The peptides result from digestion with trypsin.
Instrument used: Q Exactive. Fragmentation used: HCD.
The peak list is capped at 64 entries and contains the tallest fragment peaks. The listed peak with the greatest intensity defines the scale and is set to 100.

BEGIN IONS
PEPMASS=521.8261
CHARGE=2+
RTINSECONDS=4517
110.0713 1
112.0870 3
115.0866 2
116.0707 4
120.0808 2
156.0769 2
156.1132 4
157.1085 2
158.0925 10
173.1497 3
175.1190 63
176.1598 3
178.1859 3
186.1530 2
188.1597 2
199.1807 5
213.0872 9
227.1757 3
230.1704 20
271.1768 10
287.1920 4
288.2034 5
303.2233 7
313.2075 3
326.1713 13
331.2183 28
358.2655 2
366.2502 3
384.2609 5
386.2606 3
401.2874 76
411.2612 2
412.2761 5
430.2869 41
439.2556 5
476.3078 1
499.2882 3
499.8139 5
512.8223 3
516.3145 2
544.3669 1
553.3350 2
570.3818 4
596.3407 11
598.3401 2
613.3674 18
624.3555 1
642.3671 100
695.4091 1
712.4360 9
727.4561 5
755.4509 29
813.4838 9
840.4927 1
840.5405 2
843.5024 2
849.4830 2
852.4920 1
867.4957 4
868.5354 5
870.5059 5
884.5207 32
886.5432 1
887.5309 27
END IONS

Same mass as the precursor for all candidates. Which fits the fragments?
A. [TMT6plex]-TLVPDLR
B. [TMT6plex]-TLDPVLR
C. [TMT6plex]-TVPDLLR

C, namely [TMT6plex]-TVPDLLR.

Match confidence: 0.99
Peak identities: 112.0870 (imm(R-NH3)), 157.1085 (y1-H2O), 158.0925 (y1-NH3), 175.1190 (y1), 199.1807 (int LL-CO), 213.0872 (int PD), 227.1757 (int LL), 230.1704 (tag ion), 271.1768 (y2-NH3), 288.2034 (y2), 303.2233 (a1), 326.1713 (int PDL), 331.2183 (b1), 384.2609 (y3-NH3), 401.2874 (y3), 412.2761 (b2-H2O), 430.2869 (b2), 439.2556 (int PDLL), 499.2882 (y4-NH3), 512.8223 (parent-H2O++), 516.3145 (y4), 596.3407 (y5-NH3), 613.3674 (y5), 624.3555 (b4-H2O), 642.3671 (b4), 695.4091 (y6-NH3), 712.4360 (y6), 727.4561 (a5), 755.4509 (b5), 840.5405 (a6), 868.5354 (b6)